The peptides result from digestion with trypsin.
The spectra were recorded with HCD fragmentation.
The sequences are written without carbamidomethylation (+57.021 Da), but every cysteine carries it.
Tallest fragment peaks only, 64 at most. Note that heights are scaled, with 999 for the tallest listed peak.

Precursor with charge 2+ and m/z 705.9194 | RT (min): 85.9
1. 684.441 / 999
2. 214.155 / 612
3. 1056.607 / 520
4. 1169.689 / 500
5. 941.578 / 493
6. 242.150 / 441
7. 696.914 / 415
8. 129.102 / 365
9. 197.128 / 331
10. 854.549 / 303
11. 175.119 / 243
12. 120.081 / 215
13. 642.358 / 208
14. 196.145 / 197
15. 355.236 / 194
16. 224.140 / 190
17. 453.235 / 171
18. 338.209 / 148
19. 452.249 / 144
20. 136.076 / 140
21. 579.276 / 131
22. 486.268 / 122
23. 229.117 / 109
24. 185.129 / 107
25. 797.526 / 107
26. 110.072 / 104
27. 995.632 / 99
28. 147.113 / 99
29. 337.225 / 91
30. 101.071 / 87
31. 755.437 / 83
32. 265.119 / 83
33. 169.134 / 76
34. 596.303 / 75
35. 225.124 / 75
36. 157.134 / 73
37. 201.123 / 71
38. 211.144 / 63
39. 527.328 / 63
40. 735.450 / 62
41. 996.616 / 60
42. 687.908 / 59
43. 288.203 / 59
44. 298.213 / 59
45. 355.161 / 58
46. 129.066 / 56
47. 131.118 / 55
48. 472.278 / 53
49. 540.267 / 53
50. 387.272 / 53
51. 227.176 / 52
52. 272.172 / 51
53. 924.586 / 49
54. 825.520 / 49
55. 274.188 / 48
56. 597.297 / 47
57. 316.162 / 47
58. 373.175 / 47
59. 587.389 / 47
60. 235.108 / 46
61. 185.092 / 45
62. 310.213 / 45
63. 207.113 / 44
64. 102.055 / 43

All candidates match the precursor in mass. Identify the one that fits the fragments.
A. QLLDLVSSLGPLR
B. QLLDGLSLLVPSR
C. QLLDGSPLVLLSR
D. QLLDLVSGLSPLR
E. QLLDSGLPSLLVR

The answer is QLLDSGLPSLLVR, option E.

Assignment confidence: firm, 99%
Ion assignments: a1 (101.07), y1 (175.12), internal-PS (185.09), internal-SL (201.12), internal-LP (211.14), a2 (214.16), b2-H2O (224.14), b2-NH3 (225.12), internal-LL (227.18), internal-LD (229.12), b2 (242.15), y2 (274.19), b3-H2O (337.23), b3-NH3 (338.21), b3 (355.24), internal-LDSG (373.18), y3 (387.27), b4-H2O (452.25), b4-NH3 (453.24), b5-NH3 (540.27), y5 (587.39), b6-H2O (596.30), y6 (684.44), precursor-H2O++ (696.91), y7 (797.53), y8 (854.55), y9 (941.58), y10 (1056.61), y11 (1169.69)